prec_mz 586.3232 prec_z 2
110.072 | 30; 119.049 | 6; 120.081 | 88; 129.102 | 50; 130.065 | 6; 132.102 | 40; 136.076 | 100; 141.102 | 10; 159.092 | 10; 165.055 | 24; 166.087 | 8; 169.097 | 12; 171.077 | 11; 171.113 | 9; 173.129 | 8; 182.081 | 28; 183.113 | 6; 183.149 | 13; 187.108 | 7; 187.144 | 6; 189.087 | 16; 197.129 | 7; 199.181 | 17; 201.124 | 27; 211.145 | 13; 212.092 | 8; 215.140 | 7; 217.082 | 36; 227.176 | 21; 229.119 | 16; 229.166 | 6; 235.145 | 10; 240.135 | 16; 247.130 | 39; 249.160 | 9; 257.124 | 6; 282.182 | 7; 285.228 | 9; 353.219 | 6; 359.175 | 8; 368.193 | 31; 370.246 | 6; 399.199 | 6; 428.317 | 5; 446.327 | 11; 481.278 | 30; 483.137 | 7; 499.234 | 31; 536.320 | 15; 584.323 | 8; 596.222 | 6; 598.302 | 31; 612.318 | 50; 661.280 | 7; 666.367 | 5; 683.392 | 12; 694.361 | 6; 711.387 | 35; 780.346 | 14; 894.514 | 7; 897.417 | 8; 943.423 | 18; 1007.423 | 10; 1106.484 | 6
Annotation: {"y1+": 132.102, "a2+": 183.149, "b2+": 211.145, "y2-H2O+": 229.119, "int. PAA": 240.135, "y2+": 247.130, "b3+": 282.182, "b4+": 353.219, "int. QMV": 359.175, "int. PAAQ": 368.193, "b5+": 481.278, "int. PAAQM": 499.234, "a6+": 584.323, "int. PAAQMV": 598.302, "b6+": 612.318, "a7+": 683.392, "b7-NH3+": 694.361, "b7+": 711.387}
Interpretation: LPAAQMVITDL (almost certain, 99%)
Modifications: none
Molecular formula: C52H90N12O16S
Mass error: +0.0 ppm
Intensity explained: 35%
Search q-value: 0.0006
Source protein: Solute carrier family 67 member A1 (SLC67A1, Q96BI1)
Location: 133-143
Organism: Homo sapiens
Observed mass: 1170.632 Da

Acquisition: Derived from Homo sapiens. Sample details: material: lung tumor tissue; clinical group: non-small cell lung carcinoma; extract: MHC class I immunoprecipitation (W6/32), eluted peptides. Digestion enzyme: none used. Mass spectrometer used: orbitrap.